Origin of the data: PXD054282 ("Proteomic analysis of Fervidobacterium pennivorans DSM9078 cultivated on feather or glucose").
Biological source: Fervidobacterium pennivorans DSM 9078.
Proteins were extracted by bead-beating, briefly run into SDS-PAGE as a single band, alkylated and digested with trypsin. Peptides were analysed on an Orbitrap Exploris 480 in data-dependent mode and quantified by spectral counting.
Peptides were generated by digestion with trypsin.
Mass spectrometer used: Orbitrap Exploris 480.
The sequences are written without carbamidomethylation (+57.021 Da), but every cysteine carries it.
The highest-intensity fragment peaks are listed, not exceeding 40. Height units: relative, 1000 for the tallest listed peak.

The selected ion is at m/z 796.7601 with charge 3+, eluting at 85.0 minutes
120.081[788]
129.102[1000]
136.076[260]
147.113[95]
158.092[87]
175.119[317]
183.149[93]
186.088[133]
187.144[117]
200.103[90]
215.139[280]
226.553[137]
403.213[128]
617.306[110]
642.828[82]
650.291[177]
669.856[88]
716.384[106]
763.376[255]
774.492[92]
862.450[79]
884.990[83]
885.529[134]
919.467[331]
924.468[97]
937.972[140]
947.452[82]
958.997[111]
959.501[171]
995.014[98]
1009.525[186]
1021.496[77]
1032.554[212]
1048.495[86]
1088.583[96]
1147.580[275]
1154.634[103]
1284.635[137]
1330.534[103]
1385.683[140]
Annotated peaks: y1 +R (175.119); y6 (650.291); y7 +I (763.376); y8 +V (862.450); y9 +G (919.467); y10 +L (1032.554); y11 +D (1147.580); y12 +H (1284.635); y12 2+ (642.828); y13 +T (1385.683); y18 2+ (958.997); y19 2+ +T (1009.525); y1-NH3 (158.092); b12-H2O 2+ (669.856); a2 (215.139); imm(F) (120.081); y18 2+ M+1 (959.501)
Best match: ELKTGTIFITHDLGVISAMADR (near certain)
Modifications: none
Molecular formula: C105H174N28O33S
Intensity explained: 52%
Bonds covered: 11 of 21
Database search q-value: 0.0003
From protein: Oligopeptide/dipeptide ABC transporter, ATP-binding protein (Ferpe_1835, H9UEE3)
Neutral mass: 2387.258 Da
Residues the ladder does not order: E1-K3, G5-I9, S17-D21